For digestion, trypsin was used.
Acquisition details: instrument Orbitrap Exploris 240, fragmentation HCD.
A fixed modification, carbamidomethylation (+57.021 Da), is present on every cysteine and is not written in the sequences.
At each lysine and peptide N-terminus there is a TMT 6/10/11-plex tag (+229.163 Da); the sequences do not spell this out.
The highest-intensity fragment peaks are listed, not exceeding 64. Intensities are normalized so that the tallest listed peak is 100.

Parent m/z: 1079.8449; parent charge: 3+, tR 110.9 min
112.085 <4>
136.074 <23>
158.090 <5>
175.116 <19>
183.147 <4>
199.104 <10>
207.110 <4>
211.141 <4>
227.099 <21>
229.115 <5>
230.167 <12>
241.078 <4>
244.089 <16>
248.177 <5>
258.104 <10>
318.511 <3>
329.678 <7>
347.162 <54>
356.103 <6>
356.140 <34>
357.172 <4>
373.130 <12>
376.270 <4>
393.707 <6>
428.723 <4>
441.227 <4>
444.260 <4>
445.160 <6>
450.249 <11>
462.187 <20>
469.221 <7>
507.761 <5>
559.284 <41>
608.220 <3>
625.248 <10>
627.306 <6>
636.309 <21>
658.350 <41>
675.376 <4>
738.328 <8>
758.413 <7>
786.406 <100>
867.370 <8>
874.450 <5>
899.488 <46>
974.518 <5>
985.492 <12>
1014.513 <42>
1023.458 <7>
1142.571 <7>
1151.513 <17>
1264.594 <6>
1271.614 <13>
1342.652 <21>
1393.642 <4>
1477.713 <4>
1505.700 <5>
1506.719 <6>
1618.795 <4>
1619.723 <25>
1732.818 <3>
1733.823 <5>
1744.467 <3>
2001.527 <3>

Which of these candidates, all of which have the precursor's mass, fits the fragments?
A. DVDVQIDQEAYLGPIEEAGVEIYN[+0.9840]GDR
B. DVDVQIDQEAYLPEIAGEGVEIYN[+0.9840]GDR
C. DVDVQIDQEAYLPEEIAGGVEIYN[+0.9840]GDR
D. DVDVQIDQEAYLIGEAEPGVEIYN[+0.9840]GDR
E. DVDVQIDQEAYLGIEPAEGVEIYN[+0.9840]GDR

Result: C, DVDVQIDQEAYLPEEIAGGVEIYN[+0.9840]GDR. For the b and y ions, the match counts are 19 for A, 20 for B, 22 for C, 19 for D and 19 for E.

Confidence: 99%
Fragment ions: 175.116 is y1+ | 347.162 is y3+ | 462.187 is y4+ | 625.248 is y5+ | 738.328 is y6+ | 867.370 is y7+ | 1023.458 is y9+ | 1151.513 is y11+ | 1264.594 is y12+ | 1393.642 is y13+ | 1619.723 is y15+ | 1732.818 is y16+ | 444.260 is b2+ | 559.284 is b3+ | 658.350 is b4+ | 786.406 is b5+ | 899.488 is b6+ | 1014.513 is b7+ | 1142.571 is b8+ | 1271.614 is b9+ | 1342.652 is b10+ | 1505.700 is b11+ | 1618.795 is b12+ | 158.090 is y1-NH3+ | 445.160 is y4-NH3+ | 608.220 is y5-NH3+ | 758.413 is a5+ | 1477.713 is a11+ | 183.147 is internal LP-CO | 199.104 is internal PE-CO | 211.141 is internal LP | 227.099 is internal PE | 229.115 is internal ID | 244.089 is internal DQ | 258.104 is internal QE | 356.140 is internal PEE | 357.172 is internal QID | 373.130 is internal DQE | 469.221 is internal LPEE | 112.085 is imm. R-NH3 | 136.074 is imm. Y | 230.167 is cleaved tag | 1733.823 is y16+ isotope